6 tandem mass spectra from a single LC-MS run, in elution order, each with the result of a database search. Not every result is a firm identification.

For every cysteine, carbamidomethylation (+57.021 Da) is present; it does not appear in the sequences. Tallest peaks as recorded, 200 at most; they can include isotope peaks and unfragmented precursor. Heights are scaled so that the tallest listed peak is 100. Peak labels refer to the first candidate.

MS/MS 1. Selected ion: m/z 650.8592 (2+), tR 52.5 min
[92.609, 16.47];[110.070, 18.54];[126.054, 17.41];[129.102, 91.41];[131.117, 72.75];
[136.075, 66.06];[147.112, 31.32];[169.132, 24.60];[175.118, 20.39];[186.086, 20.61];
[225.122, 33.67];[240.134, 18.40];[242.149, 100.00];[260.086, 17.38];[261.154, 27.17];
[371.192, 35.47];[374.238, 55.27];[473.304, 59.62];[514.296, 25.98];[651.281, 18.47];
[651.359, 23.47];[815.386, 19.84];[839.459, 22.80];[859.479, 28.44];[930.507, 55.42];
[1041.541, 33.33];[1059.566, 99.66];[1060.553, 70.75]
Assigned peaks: 147.112 y1, 374.238 y3, 473.304 y4, 859.479 y8, 930.507 y9, 1059.566 y10, 242.149 b2, 371.192 b3, 129.102 y1-H2O, 1041.541 y10-H2O, 225.122 b2-NH3
Sequence: IQEAGTEVVK(+27.99)AK (strong, 90%)
Mods: formylation on K10 | Calculated mass: 1299.7034 Da | Cleavages seen: 6 of 11 | From protein: Malate dehydrogenase, mitochondrial (Mdh2, P08249) | Protein positions: 230-241

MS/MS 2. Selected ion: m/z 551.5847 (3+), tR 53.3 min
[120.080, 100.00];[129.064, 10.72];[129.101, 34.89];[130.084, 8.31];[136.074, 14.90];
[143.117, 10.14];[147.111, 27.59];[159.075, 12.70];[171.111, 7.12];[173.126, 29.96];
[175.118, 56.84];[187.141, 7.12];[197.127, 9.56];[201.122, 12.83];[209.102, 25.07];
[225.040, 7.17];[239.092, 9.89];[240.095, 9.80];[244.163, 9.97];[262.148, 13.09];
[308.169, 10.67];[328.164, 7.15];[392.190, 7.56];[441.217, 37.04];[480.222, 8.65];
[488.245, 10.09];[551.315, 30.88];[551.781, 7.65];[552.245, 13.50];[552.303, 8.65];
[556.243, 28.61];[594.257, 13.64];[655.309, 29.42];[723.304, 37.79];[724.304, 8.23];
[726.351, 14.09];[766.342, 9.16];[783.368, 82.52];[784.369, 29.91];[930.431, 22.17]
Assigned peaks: 175.118 y1, 441.217 y3, 556.243 y4, 655.309 y5, 328.164 y5²⁺, 726.351 y6, 783.368 y7, 392.190 y7²⁺, 930.431 y8, 209.102 b2, 308.169 b3, 480.222 b5, 594.257 b6, 723.304 b7, 766.342 y7-NH3, 129.064 internal GA, 143.117 internal AV-CO, 171.111 internal AV, 120.080 immonium F, 724.304 b7 13C, 784.369 y7 13C
Sequence: HAVGN(+0.98)NEFGAVDHER (moderate, 70%); else HAVGNN(+0.98)EFGAVDHER (very weak, 25%)
Same sequence; the site is what is uncertain.
From protein: [Pyruvate dehydrogenase [acetyl-transferring]]-phosphatase 1, mitochondrial (Pdp1, Q3UV70) | Protein positions: 485-499

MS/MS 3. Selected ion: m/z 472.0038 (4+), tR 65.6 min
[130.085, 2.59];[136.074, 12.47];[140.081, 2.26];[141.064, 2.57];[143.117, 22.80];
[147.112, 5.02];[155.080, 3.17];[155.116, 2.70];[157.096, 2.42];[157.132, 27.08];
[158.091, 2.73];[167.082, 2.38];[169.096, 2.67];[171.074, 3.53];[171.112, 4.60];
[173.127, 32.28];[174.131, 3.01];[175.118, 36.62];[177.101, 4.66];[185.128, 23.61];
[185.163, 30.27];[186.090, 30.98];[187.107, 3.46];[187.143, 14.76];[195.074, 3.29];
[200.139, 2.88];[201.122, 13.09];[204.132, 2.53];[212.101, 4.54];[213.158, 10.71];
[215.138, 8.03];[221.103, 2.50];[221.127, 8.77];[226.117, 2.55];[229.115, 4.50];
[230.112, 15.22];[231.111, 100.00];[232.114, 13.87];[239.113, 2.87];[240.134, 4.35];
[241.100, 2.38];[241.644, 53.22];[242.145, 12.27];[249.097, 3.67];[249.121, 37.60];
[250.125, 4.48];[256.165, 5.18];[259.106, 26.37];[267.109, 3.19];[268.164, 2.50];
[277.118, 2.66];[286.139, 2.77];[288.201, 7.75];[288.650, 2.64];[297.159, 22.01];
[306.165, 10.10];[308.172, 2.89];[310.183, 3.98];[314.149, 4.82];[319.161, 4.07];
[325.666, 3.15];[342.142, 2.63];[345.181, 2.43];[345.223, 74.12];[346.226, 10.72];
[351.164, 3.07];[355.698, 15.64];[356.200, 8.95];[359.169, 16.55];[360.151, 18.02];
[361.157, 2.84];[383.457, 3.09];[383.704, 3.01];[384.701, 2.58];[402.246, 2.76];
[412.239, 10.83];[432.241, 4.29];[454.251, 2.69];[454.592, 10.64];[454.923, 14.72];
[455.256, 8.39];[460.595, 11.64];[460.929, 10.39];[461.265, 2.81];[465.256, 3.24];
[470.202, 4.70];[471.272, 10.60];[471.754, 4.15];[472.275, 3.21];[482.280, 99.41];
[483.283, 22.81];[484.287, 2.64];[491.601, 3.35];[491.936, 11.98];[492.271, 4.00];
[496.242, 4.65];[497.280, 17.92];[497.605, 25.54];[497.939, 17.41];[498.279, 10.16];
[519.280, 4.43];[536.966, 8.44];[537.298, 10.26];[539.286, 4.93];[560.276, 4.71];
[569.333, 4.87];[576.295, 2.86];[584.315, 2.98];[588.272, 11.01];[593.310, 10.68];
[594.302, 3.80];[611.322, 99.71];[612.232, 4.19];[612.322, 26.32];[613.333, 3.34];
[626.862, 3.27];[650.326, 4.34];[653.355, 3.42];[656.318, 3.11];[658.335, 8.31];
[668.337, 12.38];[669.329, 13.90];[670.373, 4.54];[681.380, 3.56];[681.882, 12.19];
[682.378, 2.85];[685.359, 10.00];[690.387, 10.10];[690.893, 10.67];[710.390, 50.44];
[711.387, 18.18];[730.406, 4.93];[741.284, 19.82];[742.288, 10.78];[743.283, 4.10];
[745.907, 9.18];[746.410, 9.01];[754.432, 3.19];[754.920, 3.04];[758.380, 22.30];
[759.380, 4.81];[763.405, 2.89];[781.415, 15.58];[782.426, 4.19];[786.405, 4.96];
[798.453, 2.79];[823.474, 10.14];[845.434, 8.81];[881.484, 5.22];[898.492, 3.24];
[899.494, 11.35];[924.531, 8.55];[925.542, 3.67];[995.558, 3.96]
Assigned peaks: 175.118 y1, 288.201 y2, 345.223 y3, 482.280 y4, 241.644 y4²⁺, 611.322 y5, 306.165 y5²⁺, 710.390 y6, 355.698 y6²⁺, 823.474 y7, 412.239 y7²⁺, 995.558 y9, 569.333 y10²⁺, 690.387 y12²⁺, 460.595 y12³⁺, 536.966 y14³⁺, 277.118 b2, 158.091 y1-NH3, 465.256 y4-NH3, 593.310 y5-H2O, 594.302 y5-NH3, 297.159 y5-H2O²⁺, 454.251 y8-NH3²⁺, 681.380 y12-H2O²⁺, 745.907 y13-NH3²⁺, 259.106 b2-H2O, 360.151 b3-H2O, 249.121 a2, 143.117 internal GI-CO, 171.112 internal GI, 185.163 internal LV-CO, 187.143 internal TL-CO, 201.122 internal VE-CO, 212.101 internal TQ-H2O, 213.158 internal LV, 215.138 internal TL, 229.115 internal VE, 230.112 internal TQ, 239.113 internal EH-CO, 249.097 internal EH-H2O, 267.109 internal EH, 308.172 internal HGI, 242.145 y4²⁺ 13C, 250.125 a2 13C, 346.226 y3 13C, 356.200 y6²⁺ 13C, 361.157 b3-H2O 13C, 460.929 y12³⁺ 13C, 461.265 y12³⁺ 13C2, 483.283 y4 13C, 484.287 y4 13C2, 537.298 y14³⁺ 13C, 612.322 y5 13C, 690.893 y12²⁺ 13C, 711.387 y6 13C, 746.410 y13-NH3²⁺ 13C
Sequence: EFTQQNK(+14.02)ATLVEHGIR (strong, 90%)
Mods: methylation on K7 | Calculated mass: 1883.9854 Da | Cleavages seen: 11 of 15 | From protein: Acetyl-CoA carboxylase 1 (Acaca, Q5SWU9) | Protein positions: 1309-1324

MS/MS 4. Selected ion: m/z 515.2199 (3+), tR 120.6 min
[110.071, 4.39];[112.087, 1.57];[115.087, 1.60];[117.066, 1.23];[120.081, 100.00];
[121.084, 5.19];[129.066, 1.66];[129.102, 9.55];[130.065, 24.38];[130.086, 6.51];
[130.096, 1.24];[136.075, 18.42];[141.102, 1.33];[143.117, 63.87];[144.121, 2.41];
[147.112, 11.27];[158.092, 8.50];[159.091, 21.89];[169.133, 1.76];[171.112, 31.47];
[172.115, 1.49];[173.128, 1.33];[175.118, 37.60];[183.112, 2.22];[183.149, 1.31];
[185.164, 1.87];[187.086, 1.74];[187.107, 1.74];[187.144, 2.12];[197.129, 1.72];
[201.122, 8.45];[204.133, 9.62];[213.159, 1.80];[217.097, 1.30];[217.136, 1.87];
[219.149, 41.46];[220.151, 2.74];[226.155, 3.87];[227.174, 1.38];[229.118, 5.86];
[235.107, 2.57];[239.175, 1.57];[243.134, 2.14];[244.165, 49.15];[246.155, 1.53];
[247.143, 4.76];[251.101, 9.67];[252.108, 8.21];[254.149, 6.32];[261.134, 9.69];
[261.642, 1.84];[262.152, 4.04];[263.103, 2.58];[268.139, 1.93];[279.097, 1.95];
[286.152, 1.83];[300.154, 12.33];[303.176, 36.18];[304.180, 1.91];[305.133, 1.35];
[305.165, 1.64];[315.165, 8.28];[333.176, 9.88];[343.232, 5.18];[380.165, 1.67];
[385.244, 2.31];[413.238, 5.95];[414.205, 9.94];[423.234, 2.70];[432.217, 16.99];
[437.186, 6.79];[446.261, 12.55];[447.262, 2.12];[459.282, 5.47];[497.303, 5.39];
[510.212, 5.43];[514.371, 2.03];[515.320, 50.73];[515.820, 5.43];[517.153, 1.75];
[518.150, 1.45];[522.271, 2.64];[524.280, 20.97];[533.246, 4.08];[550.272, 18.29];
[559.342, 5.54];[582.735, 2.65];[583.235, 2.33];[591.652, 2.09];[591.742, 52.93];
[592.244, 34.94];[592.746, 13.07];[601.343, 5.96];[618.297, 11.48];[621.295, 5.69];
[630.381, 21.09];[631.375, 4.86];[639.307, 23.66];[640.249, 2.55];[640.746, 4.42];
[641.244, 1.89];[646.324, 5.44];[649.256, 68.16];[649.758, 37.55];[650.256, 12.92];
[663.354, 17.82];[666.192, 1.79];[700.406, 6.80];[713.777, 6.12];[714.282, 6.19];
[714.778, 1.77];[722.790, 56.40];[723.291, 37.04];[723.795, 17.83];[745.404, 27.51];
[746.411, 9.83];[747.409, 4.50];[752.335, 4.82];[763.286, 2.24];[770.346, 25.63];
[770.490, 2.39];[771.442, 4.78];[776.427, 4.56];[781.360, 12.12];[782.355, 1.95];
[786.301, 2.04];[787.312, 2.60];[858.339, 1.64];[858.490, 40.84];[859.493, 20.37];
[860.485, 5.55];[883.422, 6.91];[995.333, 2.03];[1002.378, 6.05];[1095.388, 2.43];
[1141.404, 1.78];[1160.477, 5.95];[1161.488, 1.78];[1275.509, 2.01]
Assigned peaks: 175.118 y1, 246.155 y2, 303.176 y3, 432.217 y4, 618.297 y5, 781.360 y6, 510.212 y8²⁺, 591.742 y9²⁺, 649.256 y10²⁺, 722.790 y11²⁺, 247.143 b2, 763.286 b6, 158.092 y1-NH3, 286.152 y3-NH3, 414.205 y4-H2O, 582.735 y9-H2O²⁺, 640.249 y10-H2O²⁺, 640.746 y10-NH3²⁺, 714.282 y11-NH3²⁺, 219.149 a2, 129.066 internal GA, 235.107 internal FD-CO, 251.101 internal YS, 263.103 internal FD, 279.097 internal DY, 517.153 internal DYSE(+21.98), 112.087 immonium R-NH3, 120.081 immonium F, 136.075 immonium Y, 159.091 immonium W, 121.084 immonium F 13C, 220.151 a2 13C, 304.180 y3 13C, 583.235 y9-H2O²⁺ 13C, 592.244 y9²⁺ 13C, 592.746 y9²⁺ 13C2, 641.244 y10-NH3²⁺ 13C, 649.758 y10²⁺ 13C, 650.256 y10²⁺ 13C2, 714.778 y11-NH3²⁺ 13C, 723.291 y11²⁺ 13C, 723.795 y11²⁺ 13C2
Sequence: VFDYSEYWEGAR and a sodium ion in place of a proton (+21.982 Da), position not fixed by the fragments (strong, 90%)

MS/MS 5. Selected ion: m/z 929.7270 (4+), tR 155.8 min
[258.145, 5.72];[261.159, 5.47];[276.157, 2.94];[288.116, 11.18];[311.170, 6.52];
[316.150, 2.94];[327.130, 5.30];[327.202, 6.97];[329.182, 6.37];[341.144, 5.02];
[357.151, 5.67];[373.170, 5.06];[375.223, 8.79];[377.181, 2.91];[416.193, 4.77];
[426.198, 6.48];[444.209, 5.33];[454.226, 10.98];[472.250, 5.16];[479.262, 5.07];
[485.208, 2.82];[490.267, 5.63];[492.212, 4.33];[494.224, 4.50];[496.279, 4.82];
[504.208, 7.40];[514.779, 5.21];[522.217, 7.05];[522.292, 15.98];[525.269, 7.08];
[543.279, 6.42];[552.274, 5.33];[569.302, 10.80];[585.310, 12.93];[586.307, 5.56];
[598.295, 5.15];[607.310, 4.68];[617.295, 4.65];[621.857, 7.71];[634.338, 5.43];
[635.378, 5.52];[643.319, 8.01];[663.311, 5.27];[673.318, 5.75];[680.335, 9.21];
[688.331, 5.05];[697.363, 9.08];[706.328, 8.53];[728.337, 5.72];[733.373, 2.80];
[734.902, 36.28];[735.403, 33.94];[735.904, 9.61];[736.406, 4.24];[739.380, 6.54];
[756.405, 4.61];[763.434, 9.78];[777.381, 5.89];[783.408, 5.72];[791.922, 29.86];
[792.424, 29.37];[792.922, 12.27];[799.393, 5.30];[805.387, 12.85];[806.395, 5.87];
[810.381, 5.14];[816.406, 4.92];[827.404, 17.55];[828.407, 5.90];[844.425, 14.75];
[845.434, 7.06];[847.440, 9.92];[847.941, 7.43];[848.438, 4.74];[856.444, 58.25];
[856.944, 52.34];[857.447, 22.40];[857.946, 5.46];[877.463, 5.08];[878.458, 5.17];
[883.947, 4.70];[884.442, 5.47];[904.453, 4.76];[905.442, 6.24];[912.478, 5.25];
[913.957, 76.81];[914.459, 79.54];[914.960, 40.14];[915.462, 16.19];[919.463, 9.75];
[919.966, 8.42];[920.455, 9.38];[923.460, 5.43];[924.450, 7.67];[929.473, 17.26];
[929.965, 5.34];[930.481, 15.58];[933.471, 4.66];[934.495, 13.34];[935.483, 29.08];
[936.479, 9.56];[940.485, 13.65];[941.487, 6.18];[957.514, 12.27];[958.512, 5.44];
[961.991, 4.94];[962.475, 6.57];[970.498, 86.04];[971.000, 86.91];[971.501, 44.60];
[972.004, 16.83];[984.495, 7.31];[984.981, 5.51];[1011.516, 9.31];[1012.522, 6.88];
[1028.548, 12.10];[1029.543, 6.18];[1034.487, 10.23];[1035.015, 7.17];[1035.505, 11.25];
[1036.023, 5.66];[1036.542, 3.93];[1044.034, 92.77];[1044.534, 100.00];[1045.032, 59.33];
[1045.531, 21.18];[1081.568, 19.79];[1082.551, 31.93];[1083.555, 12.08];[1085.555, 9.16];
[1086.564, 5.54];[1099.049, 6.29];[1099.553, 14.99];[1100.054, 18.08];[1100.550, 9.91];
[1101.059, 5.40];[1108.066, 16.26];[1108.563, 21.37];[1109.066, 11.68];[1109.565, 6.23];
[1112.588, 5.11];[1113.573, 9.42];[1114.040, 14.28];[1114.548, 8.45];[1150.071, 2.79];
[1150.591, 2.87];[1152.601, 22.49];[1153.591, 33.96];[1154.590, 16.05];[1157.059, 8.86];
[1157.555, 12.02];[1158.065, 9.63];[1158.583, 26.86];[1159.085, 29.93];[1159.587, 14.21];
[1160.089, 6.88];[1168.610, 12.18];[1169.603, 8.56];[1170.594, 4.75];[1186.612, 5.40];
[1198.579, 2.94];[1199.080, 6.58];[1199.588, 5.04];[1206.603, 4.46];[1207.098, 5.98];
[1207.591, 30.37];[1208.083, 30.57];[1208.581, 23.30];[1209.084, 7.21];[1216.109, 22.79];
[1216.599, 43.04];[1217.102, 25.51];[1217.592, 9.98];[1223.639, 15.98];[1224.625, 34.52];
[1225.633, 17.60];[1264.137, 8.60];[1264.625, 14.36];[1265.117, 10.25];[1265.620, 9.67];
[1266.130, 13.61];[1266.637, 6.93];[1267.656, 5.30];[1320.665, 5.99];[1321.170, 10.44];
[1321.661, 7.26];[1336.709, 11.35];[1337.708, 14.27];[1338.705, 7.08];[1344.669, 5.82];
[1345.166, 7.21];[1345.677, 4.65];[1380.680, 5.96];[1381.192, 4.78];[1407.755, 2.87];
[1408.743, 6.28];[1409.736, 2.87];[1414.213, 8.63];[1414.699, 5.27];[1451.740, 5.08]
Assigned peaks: 585.310 y5, 621.857 y10²⁺, 734.902 y12²⁺, 490.267 y12³⁺, 791.922 y13²⁺, 856.444 y14²⁺, 913.957 y15²⁺, 970.498 y16²⁺, 1044.034 y17²⁺, 1108.066 y18²⁺, 1158.583 y19²⁺, 1216.109 y20²⁺, 1344.669 y23²⁺, 920.455 y24³⁺, 327.202 b3, 569.302 b5, 697.363 b6, 844.425 b7, 957.514 b8, 1028.548 b9, 1085.555 b10, 1186.612 b11, 1112.588 y9-NH3, 783.408 y13-NH3²⁺, 847.440 y14-H2O²⁺, 905.442 y15-NH3²⁺, 961.991 y16-NH3²⁺, 1035.015 y17-H2O²⁺, 1035.505 y17-NH3²⁺, 1099.049 y18-H2O²⁺, 1099.553 y18-NH3²⁺, 1150.071 y19-NH3²⁺, 1207.591 y20-NH3²⁺, 552.274 b5-NH3, 680.335 b6-NH3, 827.404 b7-NH3, 940.485 b8-NH3, 1011.516 b9-NH3, 1168.610 b11-H2O, 1267.656 b12-H2O, 258.145 internal GTV, 261.159 internal FL, 316.150 internal TVD, 329.182 internal AGTV, 341.144 internal ENP, 357.151 internal NNQ, 373.170 internal GTVD, 377.181 internal TQF, 444.209 internal VDTQ, 454.226 internal NPEL, 485.208 internal NNQQ, 735.403 y12²⁺ 13C, 735.904 y12²⁺ 13C2, 736.406 y12²⁺ 13C3, 792.424 y13²⁺ 13C, 792.922 y13²⁺ 13C2, 828.407 b7-NH3 13C, 845.434 b7 13C, 847.941 y14-H2O²⁺ 13C, 848.438 y14-H2O²⁺ 13C2, 856.944 y14²⁺ 13C, 857.447 y14²⁺ 13C2, 857.946 y14²⁺ 13C3, 914.459 y15²⁺ 13C, 914.960 y15²⁺ 13C2, 915.462 y15²⁺ 13C3, 941.487 b8-NH3 13C, 958.512 b8 13C, 971.000 y16²⁺ 13C, 971.501 y16²⁺ 13C2, 972.004 y16²⁺ 13C3, 1012.522 b9-NH3 13C, 1029.543 b9 13C, 1044.534 y17²⁺ 13C, 1045.032 y17²⁺ 13C2, 1045.531 y17²⁺ 13C3, 1086.564 b10 13C, 1100.054 y18-NH3²⁺ 13C, 1100.550 y18-NH3²⁺ 13C2, 1101.059 y18-NH3²⁺ 13C3, 1108.563 y18²⁺ 13C, 1109.066 y18²⁺ 13C2, 1109.565 y18²⁺ 13C3, 1159.085 y19²⁺ 13C, 1159.587 y19²⁺ 13C2, 1160.089 y19²⁺ 13C3, 1208.083 y20-NH3²⁺ 13C, 1208.581 y20-NH3²⁺ 13C2, 1209.084 y20-NH3²⁺ 13C3, 1345.166 y23²⁺ 13C, 1345.677 y23²⁺ 13C2
Sequence: VLNNQQFLAGTVDTQFIDENPELFQLRPAQNR (very strong, 99%)
Mods: none | Calculated mass: 3714.8754 Da | Cleavages seen: 19 of 31

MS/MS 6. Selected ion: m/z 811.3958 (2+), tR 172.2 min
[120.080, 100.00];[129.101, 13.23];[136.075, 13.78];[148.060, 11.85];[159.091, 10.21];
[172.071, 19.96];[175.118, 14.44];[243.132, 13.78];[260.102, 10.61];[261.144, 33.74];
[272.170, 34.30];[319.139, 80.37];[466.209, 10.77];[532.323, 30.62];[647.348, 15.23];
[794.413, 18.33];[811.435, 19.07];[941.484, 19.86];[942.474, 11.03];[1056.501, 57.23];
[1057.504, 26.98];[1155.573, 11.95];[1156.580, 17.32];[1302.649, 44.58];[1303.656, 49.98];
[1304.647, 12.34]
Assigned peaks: 175.118 y1, 272.170 y2, 532.323 y4, 647.348 y5, 794.413 y6, 941.484 y7, 1056.501 y8, 1155.573 y9, 1302.649 y10, 172.071 b2, 319.139 b3, 466.209 b4, 120.080 immonium F, 1057.504 y8 13C, 1156.580 y9 13C, 1303.656 y10 13C
Sequence: NGFFVDFFDIFPR with an M+1 precursor (very strong, 99%)
Mods: none | Calculated mass: 1619.7773 Da | Cleavages seen: 10 of 12 | From protein: von Willebrand factor A domain-containing protein 8 (Vwa8, Q8CC88) | Protein positions: 1146-1158

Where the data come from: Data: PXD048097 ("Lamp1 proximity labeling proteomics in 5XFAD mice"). The material is from Mus musculus. Proteolytic enzyme: trypsin. Spectra were recorded on Q Exactive using HCD fragmentation.